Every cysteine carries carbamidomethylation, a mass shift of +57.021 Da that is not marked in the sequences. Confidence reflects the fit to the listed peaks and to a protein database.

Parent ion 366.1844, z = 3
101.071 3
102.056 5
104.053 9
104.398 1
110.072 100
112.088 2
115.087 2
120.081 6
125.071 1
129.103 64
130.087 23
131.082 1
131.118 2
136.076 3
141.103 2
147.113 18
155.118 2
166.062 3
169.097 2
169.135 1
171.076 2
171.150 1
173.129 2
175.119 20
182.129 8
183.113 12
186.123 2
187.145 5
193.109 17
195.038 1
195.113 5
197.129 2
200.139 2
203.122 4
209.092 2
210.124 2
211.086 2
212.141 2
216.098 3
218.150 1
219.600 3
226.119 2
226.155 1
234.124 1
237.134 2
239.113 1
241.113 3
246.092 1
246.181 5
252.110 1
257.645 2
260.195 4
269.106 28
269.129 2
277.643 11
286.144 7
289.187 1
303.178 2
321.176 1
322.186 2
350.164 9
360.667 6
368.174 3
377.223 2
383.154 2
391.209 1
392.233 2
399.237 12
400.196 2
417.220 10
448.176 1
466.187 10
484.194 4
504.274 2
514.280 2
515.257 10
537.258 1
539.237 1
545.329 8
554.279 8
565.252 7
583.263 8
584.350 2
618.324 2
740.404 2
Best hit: HMNTVHMVK
Confidence: very high
Competing matches: -
Modifications: none | Precursor mass error: -0.3 ppm | Explained intensity: 56% | Bond coverage: 7 of 8 | Species: Neurospora crassa | Precursor neutral mass: 1095.531 Da
Peak assignments: y1 at 147.113, y2 at 246.181, y3 at 377.223, y4 at 514.280, y4(2+) at 257.645, b2 at 269.106, b3 at 383.154, b4 at 484.194, b5 at 583.263, b6(2+) at 360.667, y1-18 at 129.103, y1-17 at 130.087, b4-18 at 466.187, b5-18 at 565.252, a2 at 241.113, int(NT) at 216.098, int(VH) at 237.134, int(MN) at 246.092, int(VHM) at 368.174, M immonium at 104.053, H immonium at 110.072

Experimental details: Biological source: Neurospora crassa. Sample details: strain: FGSC 2489; genotype: wild type; medium: Vogel's salts, pre-grown on 2% sucrose; treatment: D-galacturonic acid + L-rhamnose; dose: 1 mM each; time: 2 minute. The protease here was trypsin. The peptides were measured on Q Exactive.